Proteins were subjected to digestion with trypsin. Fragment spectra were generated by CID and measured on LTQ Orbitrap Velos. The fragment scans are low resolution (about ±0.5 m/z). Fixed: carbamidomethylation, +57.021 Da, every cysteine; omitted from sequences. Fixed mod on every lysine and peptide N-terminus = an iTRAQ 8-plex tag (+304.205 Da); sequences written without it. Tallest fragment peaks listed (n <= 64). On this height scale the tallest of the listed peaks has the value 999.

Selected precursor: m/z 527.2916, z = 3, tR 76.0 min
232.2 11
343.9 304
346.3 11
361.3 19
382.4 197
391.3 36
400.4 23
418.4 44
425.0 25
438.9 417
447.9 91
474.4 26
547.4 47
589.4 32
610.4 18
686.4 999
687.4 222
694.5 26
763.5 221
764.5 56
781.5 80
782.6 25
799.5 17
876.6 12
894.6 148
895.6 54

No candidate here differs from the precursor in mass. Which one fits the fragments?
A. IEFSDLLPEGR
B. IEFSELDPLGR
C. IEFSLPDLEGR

C, i.e. IEFSLPDLEGR. Matched fragment ions of the b and y series: 8 for A, 7 for B and 13 for C.

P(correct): 99%
Peak annotations: y_6 at 686.4, b_5-H2O^2 at 438.9, y_6^2 at 343.9, y_6+i at 687.4, b_4-H2O at 763.5, b_5 at 894.6, b_5^2 at 447.9, b_4 at 781.5, b_4-H2O+i at 764.5, b_5+i at 895.6, b_2 at 547.4, b_1 at 418.4, y_5 at 589.4, y_4 at 474.4, b_3 at 694.5, b_4+i at 782.6, y_7^2 at 400.4, y_3 at 361.3, y_7 at 799.5